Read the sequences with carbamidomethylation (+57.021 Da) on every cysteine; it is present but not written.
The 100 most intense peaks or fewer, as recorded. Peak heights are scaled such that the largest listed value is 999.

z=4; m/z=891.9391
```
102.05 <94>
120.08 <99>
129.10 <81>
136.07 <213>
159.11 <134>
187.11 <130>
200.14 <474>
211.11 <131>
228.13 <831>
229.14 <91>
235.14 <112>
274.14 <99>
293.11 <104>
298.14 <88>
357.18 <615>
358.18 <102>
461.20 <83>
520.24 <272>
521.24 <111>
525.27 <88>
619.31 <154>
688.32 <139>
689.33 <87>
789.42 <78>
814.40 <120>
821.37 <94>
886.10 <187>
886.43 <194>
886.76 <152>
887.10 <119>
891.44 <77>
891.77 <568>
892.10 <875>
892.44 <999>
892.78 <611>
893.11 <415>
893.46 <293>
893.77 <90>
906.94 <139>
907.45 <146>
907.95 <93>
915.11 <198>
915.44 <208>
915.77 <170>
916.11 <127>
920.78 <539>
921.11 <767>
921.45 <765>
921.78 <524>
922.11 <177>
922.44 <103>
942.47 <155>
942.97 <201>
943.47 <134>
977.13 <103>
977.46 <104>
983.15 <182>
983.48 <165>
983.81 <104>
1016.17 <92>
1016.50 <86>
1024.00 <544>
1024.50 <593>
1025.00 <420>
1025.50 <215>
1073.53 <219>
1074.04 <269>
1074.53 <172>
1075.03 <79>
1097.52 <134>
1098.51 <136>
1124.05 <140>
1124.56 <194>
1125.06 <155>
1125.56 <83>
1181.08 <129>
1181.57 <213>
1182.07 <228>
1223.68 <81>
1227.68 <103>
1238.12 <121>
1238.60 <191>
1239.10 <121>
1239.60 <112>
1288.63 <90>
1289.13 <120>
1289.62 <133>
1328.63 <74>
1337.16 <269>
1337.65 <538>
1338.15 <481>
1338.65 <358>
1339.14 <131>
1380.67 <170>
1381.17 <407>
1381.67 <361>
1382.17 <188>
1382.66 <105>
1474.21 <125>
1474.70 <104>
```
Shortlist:
  NLEYVSVSPTNNTVYASVTHSNRETEIWTPR [0.99]
Mods: none
Elemental formula: C155H238N44O53
Theoretical neutral mass: 3563.7281 Da
Mass error: -0.2 ppm
From protein: SLAM family member 6 (SLAMF6, Q96DU3)
Residues: 271-301
Observed mass: 3563.727 Da
Order taken from the database: N1-L2, S6-V7, S17-T29, P30-R31
Annotation:
- imm(E), 102.05
- imm(Y), 136.07
- int. VS-CO, 159.11
- int. VS, 187.11
- a2, 200.14
- b2-NH3, 211.11
- b2, 228.13
- b2 isotope, 229.14
- int. SVS, 274.14
- int. EY, 293.11
- b3, 357.18
- b3 isotope, 358.18
- b4, 520.24
- b4 isotope, 521.24
- b5, 619.31
- b6-H2O, 688.32
- b6-H2O isotope, 689.33
- y15 2+, 906.94
- y15 2+ isotope, 907.45
- y15 2+ 2nd isotope, 907.95
- y24 3+, 920.78
- y24 3+ isotope, 921.11
- y24 3+ 2nd isotope, 921.45
- y24 3+ 3rd isotope, 921.78
- y16 2+, 942.47
- y16 2+ isotope, 942.97
- y16 2+ 2nd isotope, 943.47
- y17 2+, 1024.00
- y17 2+ isotope, 1024.50
- y17 2+ 2nd isotope, 1025.00
- y17 2+ 3rd isotope, 1025.50
- y18 2+, 1073.53
- y18 2+ isotope, 1074.04
- y18 2+ 2nd isotope, 1074.53
- y18 2+ 3rd isotope, 1075.03
- b29 3+, 1098.51
- y19 2+, 1124.05
- y19 2+ isotope, 1124.56
- y19 2+ 2nd isotope, 1125.06
- y19 2+ 3rd isotope, 1125.56
- y20 2+, 1181.08
- y20 2+ isotope, 1181.57
- y20 2+ 2nd isotope, 1182.07
- y21 2+, 1238.12
- y22 2+, 1288.63
- y22 2+ isotope, 1289.13
- y22 2+ 2nd isotope, 1289.62
- y23-NH3 2+, 1328.63
- y23 2+, 1337.16
- y24 2+, 1380.67
- y24 2+ isotope, 1381.17
- y24 2+ 2nd isotope, 1381.67
- y24 2+ 3rd isotope, 1382.17

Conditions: Sample species: Homo sapiens. Sample details: extract: whole proteome; method: triplex SILAC (light/medium/heavy), basic reversed-phase fractionation, Q Exactive; silac mix: light lenalidomide 1 uM, medium lenalidomide 10 uM, heavy DMSO; fraction: 13. Digestion was done with trypsin. For these spectra the fragmentation method was HCD.